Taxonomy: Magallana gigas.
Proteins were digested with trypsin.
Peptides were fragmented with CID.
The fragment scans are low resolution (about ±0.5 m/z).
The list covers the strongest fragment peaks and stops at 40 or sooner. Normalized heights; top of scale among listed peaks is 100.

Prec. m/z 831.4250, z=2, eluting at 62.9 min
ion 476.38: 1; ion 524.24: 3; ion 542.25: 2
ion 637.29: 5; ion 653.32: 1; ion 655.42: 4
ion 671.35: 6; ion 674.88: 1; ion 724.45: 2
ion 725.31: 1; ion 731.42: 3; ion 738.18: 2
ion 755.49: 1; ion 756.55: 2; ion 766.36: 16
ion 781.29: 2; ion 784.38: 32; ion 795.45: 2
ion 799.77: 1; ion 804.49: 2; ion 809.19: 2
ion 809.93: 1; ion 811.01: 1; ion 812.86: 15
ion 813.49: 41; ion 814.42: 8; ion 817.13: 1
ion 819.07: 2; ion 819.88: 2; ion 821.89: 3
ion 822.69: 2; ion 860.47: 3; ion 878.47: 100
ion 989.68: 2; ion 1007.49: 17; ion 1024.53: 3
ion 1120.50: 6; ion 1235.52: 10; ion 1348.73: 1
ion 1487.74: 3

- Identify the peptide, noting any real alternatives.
  SILIDLEPGTM[+15.9949]DSVR
Confidence: 99%

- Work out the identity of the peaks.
  y7	781.29
y8	878.47
y9	1007.49
y10	1120.50
y11	1235.52
y13²⁺	731.42
b6	655.42
b7	784.38
b14	1487.74
y8-H2O	860.47
b5-H2O	524.24
b6-H2O	637.29
b7-H2O	766.36